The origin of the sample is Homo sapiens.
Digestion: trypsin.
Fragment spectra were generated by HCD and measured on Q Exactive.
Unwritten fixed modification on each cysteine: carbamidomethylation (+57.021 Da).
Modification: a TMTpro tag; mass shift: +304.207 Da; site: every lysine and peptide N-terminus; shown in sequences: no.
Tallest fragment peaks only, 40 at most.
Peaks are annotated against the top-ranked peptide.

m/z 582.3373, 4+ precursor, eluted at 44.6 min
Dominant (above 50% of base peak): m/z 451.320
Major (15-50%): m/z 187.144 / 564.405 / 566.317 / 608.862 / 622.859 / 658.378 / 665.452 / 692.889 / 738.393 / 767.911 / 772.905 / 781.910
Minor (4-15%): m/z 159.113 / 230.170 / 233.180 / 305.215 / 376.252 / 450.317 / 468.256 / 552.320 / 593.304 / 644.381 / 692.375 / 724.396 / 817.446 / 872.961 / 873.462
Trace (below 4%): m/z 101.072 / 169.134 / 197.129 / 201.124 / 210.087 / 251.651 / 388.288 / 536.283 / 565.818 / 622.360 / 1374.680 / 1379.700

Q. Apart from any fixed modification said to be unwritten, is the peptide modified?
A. The answer is no.

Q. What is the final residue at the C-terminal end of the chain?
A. K (lysine).

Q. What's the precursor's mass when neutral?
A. It is 2325.320 Da, since (m/z − 1.00728) × 4 gives that value.

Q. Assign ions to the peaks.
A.
int. PV-CO 169.134
int. PV 197.129
int. VT 201.124
tag ion 305.215
b1 376.252
y1 451.320
b6^2 468.256
b2 536.283
y2 564.405
b8^2 566.317
b3 593.304
b9^2 622.859
b10^2 658.378
y3 665.452
b4 692.375
b11^2 738.393
b12-H2O^2 772.905
b12^2 781.910
b14-H2O^2 872.961
b14-NH3^2 873.462

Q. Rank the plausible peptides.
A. ACGVSRPVIACSVTIK (very strong, 99%)

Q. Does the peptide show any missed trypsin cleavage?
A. Missed cleavages: none.

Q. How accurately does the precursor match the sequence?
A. The m/z calculates to 582.3362, so the error is +1.8 ppm.

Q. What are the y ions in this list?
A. y1, y2 and y3.

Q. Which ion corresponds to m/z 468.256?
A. That's b6^2 at m/z 468.256, in other words the first 6 residues (ACGVSR), charge 2+.